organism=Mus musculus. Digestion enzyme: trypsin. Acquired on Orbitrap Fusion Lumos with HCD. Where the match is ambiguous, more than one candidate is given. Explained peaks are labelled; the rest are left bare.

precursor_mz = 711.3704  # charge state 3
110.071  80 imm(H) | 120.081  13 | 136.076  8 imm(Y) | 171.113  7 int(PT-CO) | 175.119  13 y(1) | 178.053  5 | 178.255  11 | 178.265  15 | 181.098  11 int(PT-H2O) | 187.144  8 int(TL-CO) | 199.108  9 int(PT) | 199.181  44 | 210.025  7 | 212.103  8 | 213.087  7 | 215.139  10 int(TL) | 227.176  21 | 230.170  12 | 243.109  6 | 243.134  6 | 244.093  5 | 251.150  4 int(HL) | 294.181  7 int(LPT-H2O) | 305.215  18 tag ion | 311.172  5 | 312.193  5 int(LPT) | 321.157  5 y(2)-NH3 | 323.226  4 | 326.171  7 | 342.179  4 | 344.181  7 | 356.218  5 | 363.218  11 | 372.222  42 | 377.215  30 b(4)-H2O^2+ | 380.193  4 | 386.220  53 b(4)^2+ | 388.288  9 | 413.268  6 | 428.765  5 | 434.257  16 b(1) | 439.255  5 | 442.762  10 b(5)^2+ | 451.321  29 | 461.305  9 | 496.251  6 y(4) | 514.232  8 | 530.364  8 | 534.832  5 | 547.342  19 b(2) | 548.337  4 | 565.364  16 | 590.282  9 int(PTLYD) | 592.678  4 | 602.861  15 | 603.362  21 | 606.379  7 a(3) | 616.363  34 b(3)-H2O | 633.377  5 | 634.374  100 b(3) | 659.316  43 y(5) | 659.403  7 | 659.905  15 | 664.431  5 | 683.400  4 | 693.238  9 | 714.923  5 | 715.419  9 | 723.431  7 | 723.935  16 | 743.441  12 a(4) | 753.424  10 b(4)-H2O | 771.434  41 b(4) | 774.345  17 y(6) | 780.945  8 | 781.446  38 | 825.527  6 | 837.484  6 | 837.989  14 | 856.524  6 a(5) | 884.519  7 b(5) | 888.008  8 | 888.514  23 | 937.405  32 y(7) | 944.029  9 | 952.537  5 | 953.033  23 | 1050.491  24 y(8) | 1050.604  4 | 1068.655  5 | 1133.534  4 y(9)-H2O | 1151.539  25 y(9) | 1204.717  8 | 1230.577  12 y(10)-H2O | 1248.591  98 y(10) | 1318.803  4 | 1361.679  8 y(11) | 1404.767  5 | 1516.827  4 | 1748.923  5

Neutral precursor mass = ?
In daltons, 2131.089, from (m/z − 1.00728) × 3.

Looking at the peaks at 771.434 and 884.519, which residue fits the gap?
The gap equals 113.085 and corresponds to leucine or isoleucine (L/I), which has a residue mass of 113.084.

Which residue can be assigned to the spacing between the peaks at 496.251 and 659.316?
They sit 163.065 apart, and that matches tyrosine (Y) (residue mass 163.063).

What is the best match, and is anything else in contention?
[TMTpro]-ELSHLPTLYDYSAYR (99%)

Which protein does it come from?
Complement component C7 (C7, D3YXF5), residues 278 to 292.

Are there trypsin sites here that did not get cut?
None present.

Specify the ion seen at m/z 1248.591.
The peak at m/z 1248.591 comes from y(10), that is, the last 10 residues (PTLYDYSAYR), charge 1+.

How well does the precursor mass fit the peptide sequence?
Calc. m/z 711.3710, error -0.8 ppm.